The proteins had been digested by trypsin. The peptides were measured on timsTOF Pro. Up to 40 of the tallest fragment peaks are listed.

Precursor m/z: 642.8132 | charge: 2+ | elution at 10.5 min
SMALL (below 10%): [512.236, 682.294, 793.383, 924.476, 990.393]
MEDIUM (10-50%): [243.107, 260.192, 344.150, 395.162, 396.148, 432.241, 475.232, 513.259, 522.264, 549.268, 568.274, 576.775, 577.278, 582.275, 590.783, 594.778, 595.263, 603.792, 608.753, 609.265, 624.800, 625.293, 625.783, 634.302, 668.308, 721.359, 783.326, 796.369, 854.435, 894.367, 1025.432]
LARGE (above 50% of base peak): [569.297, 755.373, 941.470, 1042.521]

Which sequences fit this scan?
NQTSVWHGDIK, 0.99

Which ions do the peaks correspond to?
y2+ 260.192, y4+ 432.241, y5+ 569.297, y6+ 755.373, y7+ 854.435, y8+ 941.470, y9+ 1042.521, b2+ 243.107, b3+ 344.150, b9+ 1025.432, y10-NH3++ 577.278, b5-H2O+ 512.236, parent-NH3++ 634.302